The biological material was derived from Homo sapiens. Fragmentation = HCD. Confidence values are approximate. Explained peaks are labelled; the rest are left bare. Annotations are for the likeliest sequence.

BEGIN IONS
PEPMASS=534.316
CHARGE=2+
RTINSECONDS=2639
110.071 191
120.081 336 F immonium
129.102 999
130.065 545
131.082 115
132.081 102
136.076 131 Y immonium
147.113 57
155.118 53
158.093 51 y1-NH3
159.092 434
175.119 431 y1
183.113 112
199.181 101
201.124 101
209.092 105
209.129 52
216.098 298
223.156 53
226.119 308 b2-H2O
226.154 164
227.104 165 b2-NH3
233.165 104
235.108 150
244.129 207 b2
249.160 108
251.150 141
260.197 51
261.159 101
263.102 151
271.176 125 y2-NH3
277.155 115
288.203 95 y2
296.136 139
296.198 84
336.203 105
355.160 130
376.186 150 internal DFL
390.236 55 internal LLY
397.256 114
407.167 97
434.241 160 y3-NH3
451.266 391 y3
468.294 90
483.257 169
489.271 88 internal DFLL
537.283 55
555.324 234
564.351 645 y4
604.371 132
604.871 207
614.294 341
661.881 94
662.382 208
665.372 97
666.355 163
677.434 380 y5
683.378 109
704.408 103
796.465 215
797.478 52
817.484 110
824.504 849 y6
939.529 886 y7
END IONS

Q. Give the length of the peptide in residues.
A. Residue count: 8.

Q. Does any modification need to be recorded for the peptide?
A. No modifications to list.

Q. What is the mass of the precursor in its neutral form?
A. It comes to 1066.617 Da, via (m/z − 1.00728) × 2.

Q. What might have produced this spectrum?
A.
1. KDFLLYLR | 0.99

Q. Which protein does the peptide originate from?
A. N-acetyllactosaminide beta-1,3-N-acetylglucosaminyltransferase 2 (B3GNT2, Q9NY97), residues 117 to 124.

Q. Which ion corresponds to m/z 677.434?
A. The signal at m/z 677.434 is annotated y5: the last 5 residues (LLYLR), charge 1+.

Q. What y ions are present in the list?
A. y1, y2, y3, y4, y5, y6 and y7.